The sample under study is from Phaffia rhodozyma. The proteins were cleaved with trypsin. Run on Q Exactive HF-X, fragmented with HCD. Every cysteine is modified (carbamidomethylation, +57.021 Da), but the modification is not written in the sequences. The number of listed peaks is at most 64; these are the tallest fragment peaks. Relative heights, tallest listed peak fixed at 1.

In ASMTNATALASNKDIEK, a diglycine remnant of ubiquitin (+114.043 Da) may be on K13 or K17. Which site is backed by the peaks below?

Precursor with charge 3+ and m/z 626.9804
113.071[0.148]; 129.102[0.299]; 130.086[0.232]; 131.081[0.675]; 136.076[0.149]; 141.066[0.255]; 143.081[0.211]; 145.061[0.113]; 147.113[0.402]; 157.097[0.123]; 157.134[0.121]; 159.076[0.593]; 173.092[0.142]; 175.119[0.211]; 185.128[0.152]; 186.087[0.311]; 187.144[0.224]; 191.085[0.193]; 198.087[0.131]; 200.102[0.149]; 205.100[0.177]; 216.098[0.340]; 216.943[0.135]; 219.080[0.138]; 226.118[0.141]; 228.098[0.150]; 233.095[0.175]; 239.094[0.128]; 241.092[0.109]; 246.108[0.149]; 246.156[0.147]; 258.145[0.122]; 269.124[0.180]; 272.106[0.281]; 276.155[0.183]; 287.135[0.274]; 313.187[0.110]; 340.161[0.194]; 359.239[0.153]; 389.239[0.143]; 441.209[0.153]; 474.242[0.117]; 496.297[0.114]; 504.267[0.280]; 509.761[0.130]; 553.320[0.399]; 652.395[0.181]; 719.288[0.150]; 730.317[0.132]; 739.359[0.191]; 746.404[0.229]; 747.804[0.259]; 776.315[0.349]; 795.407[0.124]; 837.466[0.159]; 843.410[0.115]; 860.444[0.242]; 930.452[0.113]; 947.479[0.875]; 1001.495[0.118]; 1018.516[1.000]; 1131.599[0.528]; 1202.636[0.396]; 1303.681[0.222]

Agreement with y1 at 147.113, y2 at 276.155 and y4 at 504.267 is found for K13 but not for K17. K13 carries the modification: ASMTNATALASNK(gg)DIEK.

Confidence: firm, 99%
Peak identities:
| m/z | ion |
|---|---|
| 147.113 | y1 |
| 276.155 | y2 |
| 389.239 | y3 |
| 504.267 | y4 |
| 746.404 | y5 |
| 860.444 | y6 |
| 947.479 | y7 |
| 474.242 | y7^2 |
| 1018.516 | y8 |
| 509.761 | y8^2 |
| 1131.599 | y9 |
| 1202.636 | y10 |
| 1303.681 | y11 |
| 795.407 | y14^2 |
| 159.076 | b2 |
| 129.102 | y1-H2O |
| 130.086 | y1-NH3 |
| 258.145 | y2-H2O |
| 930.452 | y7-NH3 |
| 1001.495 | y8-NH3 |
| 141.066 | b2-H2O |
| 272.106 | b3-H2O |
| 730.317 | b8-H2O |
| 131.081 | a2 |
| 157.134 | internal AL-CO |
| 173.092 | internal AT |
| 185.128 | internal AL |
| 186.087 | internal NA |
| 191.085 | internal SM-CO |
| 198.087 | internal TN-H2O |
| 205.100 | internal MT-CO |
| 216.098 | internal TN |
| 219.080 | internal SM |
| 233.095 | internal MT |
| 269.124 | internal TNA-H2O |
| 287.135 | internal TNA |